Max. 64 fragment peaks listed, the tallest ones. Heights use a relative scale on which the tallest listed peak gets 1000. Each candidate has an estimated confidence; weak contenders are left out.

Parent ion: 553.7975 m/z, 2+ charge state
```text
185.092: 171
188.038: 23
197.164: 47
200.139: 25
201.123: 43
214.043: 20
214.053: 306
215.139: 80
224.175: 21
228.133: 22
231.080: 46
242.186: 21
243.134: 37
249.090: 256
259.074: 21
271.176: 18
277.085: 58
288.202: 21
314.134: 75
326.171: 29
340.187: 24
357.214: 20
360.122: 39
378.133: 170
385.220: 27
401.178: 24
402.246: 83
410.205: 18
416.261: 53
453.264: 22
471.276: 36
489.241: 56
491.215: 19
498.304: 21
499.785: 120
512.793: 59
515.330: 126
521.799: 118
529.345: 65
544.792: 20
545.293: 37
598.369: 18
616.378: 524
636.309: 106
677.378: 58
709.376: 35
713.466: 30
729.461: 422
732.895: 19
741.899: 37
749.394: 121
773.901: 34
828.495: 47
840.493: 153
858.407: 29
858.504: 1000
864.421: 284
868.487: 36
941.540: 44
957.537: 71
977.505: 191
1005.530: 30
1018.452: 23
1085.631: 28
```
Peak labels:
- 185.09: b2-CH4SO
- 200.14: internal IN-CO
- 215.14: internal LT
- 228.13: internal IN
- 231.08: b2-H2O
- 243.13: internal EL
- 249.09: b2
- 259.07: internal M(+15.99)E-H2O
- 271.18: y2-NH3
- 277.09: internal M(+15.99)E
- 288.20: y2
- 314.13: b3-CH4SO
- 360.12: b3-H2O
- 378.13: b3
- 385.22: y3-NH3
- 402.25: y3
- 491.22: b4
- 498.30: y4-NH3
- 515.33: y4
- 521.80: precursor-CH4SO++
- 544.79: precursor-H2O++
- 598.37: y5-H2O
- 616.38: y5
- 729.46: y6
- 840.49: y7-H2O
- 858.50: y7
- 941.54: y8-CH4SO
- 1005.53: y8
Proposed sequence: TM(+15.99)ELTINLR 99%
Calculated mass: 1105.5801 Da
Intensity explained: 62%
Bond coverage: 7 of 8
Protein match: DUF2141 domain-containing protein (CT1335, Q8KCS8)
Protein's organism: Chlorobaculum tepidum
Observed mass: 1105.580 Da
Stretches of unproven order: L8-R9

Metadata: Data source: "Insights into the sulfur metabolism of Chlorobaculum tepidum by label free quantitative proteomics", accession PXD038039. The material is from Chlorobaculum tepidum TLS. Recorded for this sample: material: extracellular sulfur globules; time: 20 hours post incubation. The proteins were cleaved with trypsin. Tandem mass spectra were obtained by HCD.